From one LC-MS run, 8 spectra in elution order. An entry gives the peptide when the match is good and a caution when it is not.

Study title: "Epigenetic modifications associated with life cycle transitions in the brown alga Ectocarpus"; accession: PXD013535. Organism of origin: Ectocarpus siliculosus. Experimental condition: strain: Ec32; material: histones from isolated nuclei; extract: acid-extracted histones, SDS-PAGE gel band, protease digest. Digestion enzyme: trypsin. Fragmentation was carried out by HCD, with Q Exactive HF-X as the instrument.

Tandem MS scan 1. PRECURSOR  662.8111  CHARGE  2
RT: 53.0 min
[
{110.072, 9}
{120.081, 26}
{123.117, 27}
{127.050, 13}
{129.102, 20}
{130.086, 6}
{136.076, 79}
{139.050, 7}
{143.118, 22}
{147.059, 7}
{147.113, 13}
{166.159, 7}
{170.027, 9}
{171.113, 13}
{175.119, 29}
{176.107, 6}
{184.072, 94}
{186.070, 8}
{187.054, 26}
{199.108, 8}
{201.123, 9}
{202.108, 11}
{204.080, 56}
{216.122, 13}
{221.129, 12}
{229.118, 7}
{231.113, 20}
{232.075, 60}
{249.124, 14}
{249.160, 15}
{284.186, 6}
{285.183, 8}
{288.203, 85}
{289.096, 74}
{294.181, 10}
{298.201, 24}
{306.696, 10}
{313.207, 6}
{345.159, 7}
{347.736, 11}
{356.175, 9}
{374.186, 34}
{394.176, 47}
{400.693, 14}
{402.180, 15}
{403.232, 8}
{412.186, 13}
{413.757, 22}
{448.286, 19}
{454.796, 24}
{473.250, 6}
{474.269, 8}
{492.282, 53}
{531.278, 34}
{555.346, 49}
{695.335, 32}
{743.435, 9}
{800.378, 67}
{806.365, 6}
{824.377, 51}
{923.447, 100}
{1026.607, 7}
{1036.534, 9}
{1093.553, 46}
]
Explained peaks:
175.119,y1
288.203,y2
403.232,y3
695.335,y5
824.377,y6
923.447,y7
1036.534,y8
1093.553,y9
232.075,b2
289.096,b3
402.180,b4
806.365,y6-H2O
204.080,a2
374.186,a4
143.118,int. GI-CO
171.113,int. GI
201.123,int. VE-CO
229.118,int. VE
345.159,int. C[+71.0371]GI
136.076,imm Y
Peptide: GC[+71.0371]GIVEYEDIR (confidence 75%)
Neutral mass: 1323.608 Da

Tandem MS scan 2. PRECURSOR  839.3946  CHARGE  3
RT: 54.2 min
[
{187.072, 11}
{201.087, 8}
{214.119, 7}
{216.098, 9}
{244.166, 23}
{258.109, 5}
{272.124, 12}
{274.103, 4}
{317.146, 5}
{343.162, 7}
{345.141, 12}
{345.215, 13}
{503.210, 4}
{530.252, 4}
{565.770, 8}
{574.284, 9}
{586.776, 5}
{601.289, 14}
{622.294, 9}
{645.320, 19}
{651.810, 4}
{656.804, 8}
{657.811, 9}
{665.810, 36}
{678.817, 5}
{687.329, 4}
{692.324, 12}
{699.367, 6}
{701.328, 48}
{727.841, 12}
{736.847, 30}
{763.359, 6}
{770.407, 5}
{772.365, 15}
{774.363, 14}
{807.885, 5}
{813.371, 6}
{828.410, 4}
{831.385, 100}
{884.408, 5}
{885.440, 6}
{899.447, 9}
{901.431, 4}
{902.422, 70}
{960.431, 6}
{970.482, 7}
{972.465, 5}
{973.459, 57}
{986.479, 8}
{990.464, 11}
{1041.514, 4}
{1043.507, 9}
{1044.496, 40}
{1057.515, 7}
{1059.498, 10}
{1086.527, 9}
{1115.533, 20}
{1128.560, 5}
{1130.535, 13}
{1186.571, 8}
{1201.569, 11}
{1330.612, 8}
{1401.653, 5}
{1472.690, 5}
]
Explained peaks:
244.166,y2
345.215,y3
574.284,y5
645.320,y6
774.363,y7
831.385,y8
902.422,y9
973.459,y10
1044.496,y11
1115.533,y12
1186.571,y13
1086.527,y23(2+)
216.098,b3
345.141,b4
503.210,b6
960.431,b10
1059.498,b11
530.252,b11(2+)
1130.535,b12
565.770,b12(2+)
1201.569,b13
601.289,b13(2+)
1330.612,b14
665.810,b14(2+)
1401.653,b15
701.328,b15(2+)
1472.690,b16
736.847,b16(2+)
772.365,b17(2+)
807.885,b18(2+)
813.371,y8-H2O
884.408,y9-H2O
656.804,b14-H2O(2+)
692.324,b15-H2O(2+)
727.841,b16-H2O(2+)
763.359,b17-H2O(2+)
317.146,a4
187.072,int. GE
201.087,int. AE
214.119,int. AAA
258.109,int. AGE
272.124,int. AAE
274.103,int. GES
343.162,int. AAEA
Peptide: SAGESAEDAK[+14.0157]VAAEAAAAAGEANDTPK (confidence 50%); SAGESAED[+14.0157]AKVAAEAAAAAGEANDTPK (confidence 20%); SAGESAE[+14.0157]DAKVAAEAAAAAGEANDTPK (confidence 15%)
Source protein: EF2, translation elongation factor 2 (EF2, D7FZQ6)
Protein's organism: Ectocarpus siliculosus
Neutral mass: 2515.162 Da

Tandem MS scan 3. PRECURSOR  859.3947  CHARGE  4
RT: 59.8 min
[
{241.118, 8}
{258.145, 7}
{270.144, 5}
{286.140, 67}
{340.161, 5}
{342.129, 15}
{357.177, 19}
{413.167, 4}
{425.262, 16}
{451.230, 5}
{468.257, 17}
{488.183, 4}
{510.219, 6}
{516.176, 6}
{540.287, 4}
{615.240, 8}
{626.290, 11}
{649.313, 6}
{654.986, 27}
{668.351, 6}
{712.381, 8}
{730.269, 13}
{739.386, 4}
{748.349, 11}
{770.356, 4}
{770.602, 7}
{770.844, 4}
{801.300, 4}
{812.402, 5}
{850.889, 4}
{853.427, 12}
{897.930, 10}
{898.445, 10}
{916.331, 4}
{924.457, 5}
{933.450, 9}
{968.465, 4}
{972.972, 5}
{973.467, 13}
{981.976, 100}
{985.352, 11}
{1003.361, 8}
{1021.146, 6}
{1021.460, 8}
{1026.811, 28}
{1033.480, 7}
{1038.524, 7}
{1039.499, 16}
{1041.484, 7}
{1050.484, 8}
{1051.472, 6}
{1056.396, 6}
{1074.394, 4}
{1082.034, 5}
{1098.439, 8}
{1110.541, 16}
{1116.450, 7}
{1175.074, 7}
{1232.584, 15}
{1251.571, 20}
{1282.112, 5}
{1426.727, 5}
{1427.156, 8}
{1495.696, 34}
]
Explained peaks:
425.262,y3
540.287,y4
668.351,y5
739.386,y6
853.427,y7
968.465,y8
1039.499,y9
1251.571,y11
626.290,y11(2+)
1495.696,y13
748.349,y13(2+)
812.402,y14(2+)
897.930,y16(2+)
933.450,y17(2+)
981.976,y18(2+)
654.986,y18(3+)
1038.524,y19(2+)
1082.034,y20(2+)
1110.541,y21(2+)
1175.074,y22(2+)
1232.584,y23(2+)
1282.112,y24(2+)
1026.811,y28(3+)
1050.484,y29(3+)
286.140,b3
357.177,b4
972.972,y18-H2O(2+)
973.467,y18-NH3(2+)
258.145,a3
340.161,int. PAGN
342.129,int. PED
413.167,int. APED
468.257,int. PAGNK
516.176,int. PEDC[+71.0371]
730.269,int. PEDC[+71.0371]VD
Peptide: DAVAPEDC[+71.0371]VDEGSLPAGNKPFPDADNAQDHLR (confidence 70%)
Neutral mass: 3433.550 Da

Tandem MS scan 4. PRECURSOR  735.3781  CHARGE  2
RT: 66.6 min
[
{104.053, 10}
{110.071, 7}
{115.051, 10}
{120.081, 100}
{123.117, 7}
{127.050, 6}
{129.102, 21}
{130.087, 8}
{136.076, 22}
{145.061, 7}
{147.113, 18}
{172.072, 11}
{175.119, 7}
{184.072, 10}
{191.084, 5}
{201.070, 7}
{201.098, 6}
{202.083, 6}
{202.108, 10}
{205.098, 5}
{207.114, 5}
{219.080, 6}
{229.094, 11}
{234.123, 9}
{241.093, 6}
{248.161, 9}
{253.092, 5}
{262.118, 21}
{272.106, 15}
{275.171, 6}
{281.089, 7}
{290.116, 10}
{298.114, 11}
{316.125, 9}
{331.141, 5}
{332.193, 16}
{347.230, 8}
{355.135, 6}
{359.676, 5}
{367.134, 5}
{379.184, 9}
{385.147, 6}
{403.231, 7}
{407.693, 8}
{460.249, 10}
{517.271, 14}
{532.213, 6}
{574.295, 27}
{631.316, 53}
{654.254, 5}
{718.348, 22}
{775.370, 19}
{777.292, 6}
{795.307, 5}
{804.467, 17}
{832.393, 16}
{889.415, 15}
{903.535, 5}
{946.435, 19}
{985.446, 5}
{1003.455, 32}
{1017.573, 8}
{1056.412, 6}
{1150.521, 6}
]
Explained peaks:
147.113,y1
248.161,y2
347.230,y3
804.467,y7
903.535,y8
1017.573,y9
219.080,b2
290.116,b3
129.102,y1-H2O
130.087,y1-NH3
201.070,b2-H2O
272.106,b3-H2O
191.084,a2
331.141,int. VGC[+71.0371]
104.053,imm M
136.076,imm Y
Peptide: MSAYNVGC[+71.0371]LIVTK (confidence 70%)
Neutral mass: 1468.742 Da

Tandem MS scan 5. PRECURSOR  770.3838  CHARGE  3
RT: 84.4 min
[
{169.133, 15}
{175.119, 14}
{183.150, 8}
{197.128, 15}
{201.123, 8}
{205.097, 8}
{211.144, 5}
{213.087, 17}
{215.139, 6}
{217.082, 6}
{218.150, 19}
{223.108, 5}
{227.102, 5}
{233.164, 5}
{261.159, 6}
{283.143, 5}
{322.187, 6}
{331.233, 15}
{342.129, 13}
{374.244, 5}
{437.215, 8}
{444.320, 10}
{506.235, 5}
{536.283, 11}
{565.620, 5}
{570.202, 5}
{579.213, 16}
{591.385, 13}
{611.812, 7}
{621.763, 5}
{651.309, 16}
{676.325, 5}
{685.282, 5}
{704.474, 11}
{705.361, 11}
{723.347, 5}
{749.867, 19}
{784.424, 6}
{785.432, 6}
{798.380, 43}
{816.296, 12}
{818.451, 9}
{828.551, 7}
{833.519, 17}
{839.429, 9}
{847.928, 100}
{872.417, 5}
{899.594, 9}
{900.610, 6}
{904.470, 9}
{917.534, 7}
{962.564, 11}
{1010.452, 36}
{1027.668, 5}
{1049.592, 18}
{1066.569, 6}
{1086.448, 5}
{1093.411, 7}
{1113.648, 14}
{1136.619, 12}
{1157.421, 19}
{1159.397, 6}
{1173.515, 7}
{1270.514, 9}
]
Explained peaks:
218.150,y2
331.233,y3
444.320,y4
591.385,y5
704.474,y6
833.519,y7
962.564,y8
1049.592,y9
1136.619,y10
437.215,b4
536.283,b5
651.309,b6
798.380,b7
1010.452,b9
1173.515,b10
201.123,y2-NH3
374.244,int. LFI
Peptide: IAN[+0.9840]HVDFPDYSSEELFIIAK (confidence 95%)
Cleavages seen: 14 of 19
Source protein: CbbX (cbbX, D1J7C8)
Protein's organism: Ectocarpus siliculosus
Neutral mass: 2308.130 Da
Order taken from the database: I1-H4, P8-D9, A19-K20

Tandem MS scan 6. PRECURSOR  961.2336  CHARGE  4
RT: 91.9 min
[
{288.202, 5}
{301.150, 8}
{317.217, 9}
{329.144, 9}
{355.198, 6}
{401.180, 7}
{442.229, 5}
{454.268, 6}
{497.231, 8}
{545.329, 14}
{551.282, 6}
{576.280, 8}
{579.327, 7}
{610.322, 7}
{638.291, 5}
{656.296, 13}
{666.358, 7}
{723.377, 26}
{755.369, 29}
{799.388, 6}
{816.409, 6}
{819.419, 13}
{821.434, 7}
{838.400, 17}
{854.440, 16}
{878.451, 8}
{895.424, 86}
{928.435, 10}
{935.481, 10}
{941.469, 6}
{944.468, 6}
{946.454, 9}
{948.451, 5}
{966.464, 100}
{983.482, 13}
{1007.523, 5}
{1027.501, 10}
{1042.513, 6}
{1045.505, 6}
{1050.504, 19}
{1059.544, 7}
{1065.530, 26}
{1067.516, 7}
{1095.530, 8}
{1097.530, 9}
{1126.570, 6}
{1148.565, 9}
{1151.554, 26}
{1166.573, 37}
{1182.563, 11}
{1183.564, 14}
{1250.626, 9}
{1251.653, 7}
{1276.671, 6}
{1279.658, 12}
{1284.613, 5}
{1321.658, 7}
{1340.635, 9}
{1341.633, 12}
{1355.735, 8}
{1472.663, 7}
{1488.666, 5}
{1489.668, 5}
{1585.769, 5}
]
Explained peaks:
545.329,y5
821.434,y7
878.451,y8
935.481,y9
1050.504,y10
1151.554,y11
576.280,y11(2+)
1250.626,y12
1321.658,y13
946.454,b8
1059.544,b9
1355.735,b12
816.409,y17-H2O(2+)
928.435,b8-H2O
1042.513,b9-NH3
Peptide: DNSLFQQLLKPAPPTSPDNEATGVAVTN[+0.9840]GGFEPISTK (confidence 90%)
Cleavages seen: 11 of 36
Source protein: peptidylprolyl isomerase (Esi_0059_0047, D8LQ53)
Protein's organism: Ectocarpus siliculosus
Neutral mass: 3840.905 Da
Order taken from the database: D1-L8, K10-A12, P13-V24, F31-E32, P33-K37

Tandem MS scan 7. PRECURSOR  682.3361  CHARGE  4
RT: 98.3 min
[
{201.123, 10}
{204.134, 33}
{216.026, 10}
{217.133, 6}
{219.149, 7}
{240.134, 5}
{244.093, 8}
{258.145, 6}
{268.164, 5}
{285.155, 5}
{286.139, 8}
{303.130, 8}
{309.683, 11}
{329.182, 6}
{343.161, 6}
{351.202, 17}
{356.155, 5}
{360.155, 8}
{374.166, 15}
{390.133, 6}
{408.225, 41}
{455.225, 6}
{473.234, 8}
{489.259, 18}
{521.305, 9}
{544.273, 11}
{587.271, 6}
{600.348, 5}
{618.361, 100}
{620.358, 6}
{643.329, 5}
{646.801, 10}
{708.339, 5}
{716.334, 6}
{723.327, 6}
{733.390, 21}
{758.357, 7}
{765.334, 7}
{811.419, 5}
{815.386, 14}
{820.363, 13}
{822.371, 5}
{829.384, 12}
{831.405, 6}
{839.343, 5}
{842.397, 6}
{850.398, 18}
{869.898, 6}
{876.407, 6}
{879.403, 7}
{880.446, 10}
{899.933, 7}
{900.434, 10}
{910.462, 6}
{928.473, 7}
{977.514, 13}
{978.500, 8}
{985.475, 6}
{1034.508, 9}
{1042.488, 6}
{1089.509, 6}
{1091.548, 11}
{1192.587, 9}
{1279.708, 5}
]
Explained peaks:
204.134,y2
351.202,y3
408.225,y4
521.305,y5
618.361,y6
309.683,y6(2+)
733.390,y7
880.446,y8
977.514,y9
489.259,y9(2+)
1091.548,y11
1192.587,y12
850.398,y17(2+)
899.933,y18(2+)
1042.488,y21(2+)
258.145,b3
473.234,b5
544.273,b6
643.329,b7
758.357,b8
815.386,b9
928.473,b10
240.134,b3-H2O
455.225,b5-H2O
910.462,b10-H2O
268.164,int. PLG
285.155,int. NAV
286.139,int. AVD
303.130,int. STN
343.161,int. AVDG
360.155,int. PFD
374.166,int. STNA
900.434,y18(2+)+i
Peptide: AVSTNAVDGLVGADIETGGPFDPLGFGK and a sodium ion in place of a proton (+21.982 Da), position not fixed by the fragments (confidence 90%)
Source protein: Light harvesting complex protein (LHCP5, D8LDI3)
Protein's organism: Ectocarpus siliculosus
Neutral mass: 2725.315 Da

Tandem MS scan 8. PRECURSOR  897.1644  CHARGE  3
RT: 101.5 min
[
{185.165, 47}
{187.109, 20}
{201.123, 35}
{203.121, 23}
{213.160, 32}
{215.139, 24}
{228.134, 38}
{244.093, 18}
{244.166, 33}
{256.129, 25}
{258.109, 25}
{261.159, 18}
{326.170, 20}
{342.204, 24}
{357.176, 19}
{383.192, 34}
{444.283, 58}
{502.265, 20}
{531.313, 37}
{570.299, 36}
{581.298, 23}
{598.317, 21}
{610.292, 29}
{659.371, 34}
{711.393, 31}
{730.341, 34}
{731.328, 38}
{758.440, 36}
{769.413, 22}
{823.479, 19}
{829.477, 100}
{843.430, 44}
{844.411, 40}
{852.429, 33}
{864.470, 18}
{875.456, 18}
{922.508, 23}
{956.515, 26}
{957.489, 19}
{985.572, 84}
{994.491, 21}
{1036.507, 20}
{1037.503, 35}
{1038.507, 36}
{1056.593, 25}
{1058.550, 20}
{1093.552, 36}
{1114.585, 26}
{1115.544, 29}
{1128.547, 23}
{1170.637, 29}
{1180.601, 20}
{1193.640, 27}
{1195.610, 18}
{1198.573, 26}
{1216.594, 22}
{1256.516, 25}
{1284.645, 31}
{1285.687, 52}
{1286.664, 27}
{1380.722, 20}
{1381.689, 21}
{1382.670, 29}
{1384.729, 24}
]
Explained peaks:
444.283,y4
531.313,y5
659.371,y6
758.440,y7
829.477,y8
985.572,y10
1056.593,y11
1170.637,y12
1285.687,y13
1384.729,y14
228.134,b2
357.176,b3
598.317,b5
711.393,b6
581.298,b5-NH3
326.170,int. PID
383.192,int. GPID
Peptide: QVEQILGPIDVLVN[+0.9840]NAGVAVQSPSLK (confidence 85%); QVEQILGPIDVLVNN[+0.9840]AGVAVQSPSLK (confidence 10%)
Cleavages seen: 14 of 25
Source protein: 2,3-dihydro-2,3-dihydroxybenzoate dehydrogenase (mxcC, D8LFB6)
Protein's organism: Ectocarpus siliculosus
Neutral mass: 2688.471 Da
Order taken from the database: Q1-V2, Q4-I5, G7-L12, G17-V18, P23-K26